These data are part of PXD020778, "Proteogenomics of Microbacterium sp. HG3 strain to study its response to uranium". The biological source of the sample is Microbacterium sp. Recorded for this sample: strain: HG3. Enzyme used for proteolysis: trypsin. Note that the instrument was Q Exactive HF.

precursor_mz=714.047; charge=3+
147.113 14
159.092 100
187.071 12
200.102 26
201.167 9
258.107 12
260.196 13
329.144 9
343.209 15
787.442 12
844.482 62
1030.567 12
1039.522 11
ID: AAGADIVAIAADAWGEADLVIK
Match probability: 0.90
Modified residues: none
Chemical formula: C96H154N24O31
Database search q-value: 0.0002
Annotation: 147.113: y1 | 260.196: y2 | 787.442: y7 | 844.482: y8 | 1030.567: y9 | 200.102: b3 | 1039.522: b12 | 187.071: int AD | 258.107: int AAD | 329.144: int AADA | 159.092: imm W